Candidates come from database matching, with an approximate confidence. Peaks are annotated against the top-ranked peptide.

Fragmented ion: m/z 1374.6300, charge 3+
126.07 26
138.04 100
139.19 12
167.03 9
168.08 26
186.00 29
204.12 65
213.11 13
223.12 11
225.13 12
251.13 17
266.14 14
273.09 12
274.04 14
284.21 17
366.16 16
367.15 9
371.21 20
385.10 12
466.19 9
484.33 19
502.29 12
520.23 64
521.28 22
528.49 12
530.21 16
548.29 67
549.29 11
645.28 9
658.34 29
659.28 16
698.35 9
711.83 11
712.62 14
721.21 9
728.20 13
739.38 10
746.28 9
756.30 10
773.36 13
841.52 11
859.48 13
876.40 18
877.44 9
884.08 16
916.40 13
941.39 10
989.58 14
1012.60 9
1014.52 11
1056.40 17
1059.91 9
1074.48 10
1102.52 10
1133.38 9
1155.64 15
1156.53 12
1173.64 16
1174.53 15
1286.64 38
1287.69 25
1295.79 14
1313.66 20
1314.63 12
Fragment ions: y2-H2O = 266.14, y2 = 284.21, y3 = 371.21, y4 = 484.33, a5 = 520.23, b5-H2O = 530.21, b5 = 548.29, b5 isotope = 549.29, b6 = 645.28, y6 = 658.34, y6 isotope = 659.28, b7 = 746.28, y7 = 773.36, b8 = 859.48, b17++ = 884.08, b9 = 916.40, y9 = 1014.52, b11 = 1074.48, b22++ = 1133.38, b12-H2O or b32+++ = 1155.64, b12 or b23-H2O++ = 1173.64, b13 = 1286.64, b13 isotope = 1287.69, y12 = 1313.66, y12 isotope = 1314.63
Peptide: (-17.03)-QSPDHPTLGASVLHITENGPTEVDYS(+79.97)PSDIQDSSLSHK
Certainty: fair, 80%
Other contenders: (-17.03)-QSPDHPTLGASVLHITENGPT(+79.97)EVDYSPSDIQDSSLSHK (speculative, 5%); (-17.03)-QSPDHPTLGASVLHITENGPTEVDYSPS(+79.97)DIQDSSLSHK (speculative, 5%)
From protein: Microtubule-associated protein 1B (Map1b, P14873) | Observed mass: 4120.868 Da

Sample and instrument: Species sampled: Mus musculus. What were the spectra measured on? Orbitrap Fusion Lumos. Fragments were measured at unit resolution, so match them within 0.5 m/z.